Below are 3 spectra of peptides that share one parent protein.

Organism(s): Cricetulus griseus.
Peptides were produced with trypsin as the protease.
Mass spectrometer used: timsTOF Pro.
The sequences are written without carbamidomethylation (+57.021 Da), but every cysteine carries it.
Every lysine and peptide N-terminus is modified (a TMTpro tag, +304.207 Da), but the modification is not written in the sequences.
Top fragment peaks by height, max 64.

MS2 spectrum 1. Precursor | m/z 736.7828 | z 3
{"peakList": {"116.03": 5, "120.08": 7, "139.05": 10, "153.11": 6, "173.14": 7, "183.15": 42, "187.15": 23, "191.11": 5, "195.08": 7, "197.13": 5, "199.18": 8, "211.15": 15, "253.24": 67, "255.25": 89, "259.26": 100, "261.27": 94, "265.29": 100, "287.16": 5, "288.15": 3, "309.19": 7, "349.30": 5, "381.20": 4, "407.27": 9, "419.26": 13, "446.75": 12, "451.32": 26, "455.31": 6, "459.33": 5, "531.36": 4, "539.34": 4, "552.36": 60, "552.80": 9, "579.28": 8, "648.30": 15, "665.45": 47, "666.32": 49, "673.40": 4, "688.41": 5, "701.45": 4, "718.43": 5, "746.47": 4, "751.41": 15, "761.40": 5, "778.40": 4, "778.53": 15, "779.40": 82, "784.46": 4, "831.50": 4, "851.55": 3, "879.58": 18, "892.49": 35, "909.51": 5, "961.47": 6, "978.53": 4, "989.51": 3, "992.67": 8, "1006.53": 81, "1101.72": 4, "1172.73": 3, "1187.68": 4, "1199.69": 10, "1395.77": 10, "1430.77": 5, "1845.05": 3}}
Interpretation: NCSILNPLLTLLTK
Estimated confidence: confident
Assigned peaks: 419.26 b1, 451.32 y1, 552.36 y2, 579.28 b2, 648.30 b3-H2O, 665.45 y3, 666.32 b3, 751.41 a4, 761.40 b4-H2O, 778.53 y4, 779.40 b4, 879.58 y5, 892.49 b5, 978.53 a6, 989.51 b6-NH3, 992.67 y6, 1006.53 b6

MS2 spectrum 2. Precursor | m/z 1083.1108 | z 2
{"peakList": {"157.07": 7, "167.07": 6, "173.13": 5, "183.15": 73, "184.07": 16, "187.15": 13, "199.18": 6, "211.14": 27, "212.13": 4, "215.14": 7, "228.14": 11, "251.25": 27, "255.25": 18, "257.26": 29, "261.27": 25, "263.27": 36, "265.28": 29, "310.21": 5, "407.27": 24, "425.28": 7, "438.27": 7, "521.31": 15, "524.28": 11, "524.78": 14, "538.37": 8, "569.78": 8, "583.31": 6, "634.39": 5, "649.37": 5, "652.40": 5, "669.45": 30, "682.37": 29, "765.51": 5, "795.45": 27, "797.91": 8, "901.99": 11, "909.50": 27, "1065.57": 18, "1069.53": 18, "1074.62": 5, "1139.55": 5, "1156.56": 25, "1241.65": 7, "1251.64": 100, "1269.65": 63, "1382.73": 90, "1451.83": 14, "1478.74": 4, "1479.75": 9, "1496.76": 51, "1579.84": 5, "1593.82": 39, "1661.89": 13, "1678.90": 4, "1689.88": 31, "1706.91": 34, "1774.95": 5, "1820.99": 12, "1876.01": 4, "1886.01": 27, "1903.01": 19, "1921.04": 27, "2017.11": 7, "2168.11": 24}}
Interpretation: DYVLNCSILNPLLTLL
Estimated confidence: confident
Assigned peaks: 187.15 int(LT-CO), 215.14 int(LT), 228.14 int(LN), 425.28 int(PLLT), 438.27 int(ILNP), 583.31 b2, 669.45 y6, 682.37 b3, 795.45 b4, 909.50 b5, 1069.53 b6, 1139.55 b7-NH3, 1156.56 b7, 1241.65 a8, 1251.64 b8-H2O, 1269.65 b8, 1382.73 b9, 1478.74 b10-H2O, 1479.75 b10-NH3, 1496.76 b10, 1593.82 b11, 1689.88 b12-NH3, 1706.91 b12, 1903.01 b14-H2O, 1921.04 b14, 2017.11 b15-NH3

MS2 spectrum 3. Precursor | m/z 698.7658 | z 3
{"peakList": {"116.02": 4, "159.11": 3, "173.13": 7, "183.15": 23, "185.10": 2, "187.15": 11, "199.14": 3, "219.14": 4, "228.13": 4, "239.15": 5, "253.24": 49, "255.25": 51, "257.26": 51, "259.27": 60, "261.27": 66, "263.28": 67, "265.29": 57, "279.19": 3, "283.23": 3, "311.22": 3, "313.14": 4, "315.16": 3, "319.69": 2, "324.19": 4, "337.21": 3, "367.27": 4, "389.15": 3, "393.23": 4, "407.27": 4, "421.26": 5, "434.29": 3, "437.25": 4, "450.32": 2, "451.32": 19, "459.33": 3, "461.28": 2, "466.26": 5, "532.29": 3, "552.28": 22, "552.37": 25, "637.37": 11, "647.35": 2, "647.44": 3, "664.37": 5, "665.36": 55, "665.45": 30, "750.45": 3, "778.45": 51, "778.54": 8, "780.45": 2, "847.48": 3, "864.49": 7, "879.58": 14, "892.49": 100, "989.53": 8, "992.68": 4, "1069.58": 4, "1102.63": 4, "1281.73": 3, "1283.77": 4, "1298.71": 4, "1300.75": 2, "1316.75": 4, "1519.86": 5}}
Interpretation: CSILNPLLTLLTK
Estimated confidence: confident
Assigned peaks: 437.25 a1, 451.32 y1, 552.28 b2, 552.37 y2, 637.37 a3, 647.35 b3-H2O, 647.44 y3-H2O, 665.36 b3, 665.45 y3, 750.45 a4, 778.45 b4, 778.54 y4, 864.49 a5, 879.58 y5, 892.49 b5, 989.53 b6, 1102.63 b7, 1316.75 b9

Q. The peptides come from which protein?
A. Importin subunit alpha-7 isoform X1 (Kpna6, A0A9J7JFG3).

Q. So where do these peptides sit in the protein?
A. DYVLNCSILNPLLTLL (275-290), NCSILNPLLTLLTK (279-292), CSILNPLLTLLTK (280-292).

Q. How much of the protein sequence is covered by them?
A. Coverage by residue: 18 of 608 (3%).